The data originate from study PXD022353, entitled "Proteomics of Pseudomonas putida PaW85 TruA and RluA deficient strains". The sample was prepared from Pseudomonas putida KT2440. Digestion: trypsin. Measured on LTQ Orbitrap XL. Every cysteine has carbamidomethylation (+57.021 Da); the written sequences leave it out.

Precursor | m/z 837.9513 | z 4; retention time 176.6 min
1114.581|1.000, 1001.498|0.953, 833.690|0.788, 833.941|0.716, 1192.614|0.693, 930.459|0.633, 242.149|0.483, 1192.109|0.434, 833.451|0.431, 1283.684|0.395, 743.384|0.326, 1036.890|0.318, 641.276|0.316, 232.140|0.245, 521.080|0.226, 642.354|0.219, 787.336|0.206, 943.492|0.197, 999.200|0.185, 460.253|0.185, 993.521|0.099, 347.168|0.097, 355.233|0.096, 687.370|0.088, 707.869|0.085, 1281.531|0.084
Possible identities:
#1 QLIQQAGVKPGTEITLWAMPVQRPYNPNAK: 30%
#2 QLLQQAGVKPGTEITLWAMPVQRPYNPNAK: 30%
Observed mass: 3347.776 Da
Matched peaks (best match): 242.149 = b2, 355.233 = b3, 642.354 = y11++, 707.869 = y12++, 743.384 = y13++, 833.451 = precursor-H2O++++, 833.690 = precursor-NH3++++, 833.941 = precursor-NH3++++ isotope, 943.492 = y16++, 1192.109 = y21++, 1192.614 = y21++ isotope, 1283.684 = y11